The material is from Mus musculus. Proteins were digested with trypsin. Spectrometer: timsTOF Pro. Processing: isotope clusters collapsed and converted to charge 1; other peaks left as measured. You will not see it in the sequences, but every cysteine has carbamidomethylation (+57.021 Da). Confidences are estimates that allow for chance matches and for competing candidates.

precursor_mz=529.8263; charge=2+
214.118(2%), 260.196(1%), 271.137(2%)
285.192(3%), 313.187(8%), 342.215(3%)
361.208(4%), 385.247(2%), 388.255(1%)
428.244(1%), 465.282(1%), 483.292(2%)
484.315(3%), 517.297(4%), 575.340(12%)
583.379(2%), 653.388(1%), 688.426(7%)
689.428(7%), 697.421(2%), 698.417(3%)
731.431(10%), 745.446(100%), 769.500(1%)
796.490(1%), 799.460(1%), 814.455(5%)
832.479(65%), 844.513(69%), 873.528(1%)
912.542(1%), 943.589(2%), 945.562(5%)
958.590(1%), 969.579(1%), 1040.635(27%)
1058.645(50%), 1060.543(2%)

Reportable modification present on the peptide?
Modified: yes (hydroxyisobutyrylation on K4).

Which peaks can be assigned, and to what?
260.196 y2+
388.255 y3+
517.297 y4+
653.388 b5-H2O+
731.431 y5+
799.460 b6+
832.479 y6+
912.542 b7+
945.562 y7+
1058.645 p+

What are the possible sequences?
1. LLTK(+86.04)EQLK	90%

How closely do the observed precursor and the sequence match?
-0.2 ppm, based on a calculated m/z of 529.8264.

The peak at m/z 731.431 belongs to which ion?
Ion y5+ is the peak at m/z 731.431: the last 5 residues (KEQLK), charge 1+.

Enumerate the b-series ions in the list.
b6 and b7.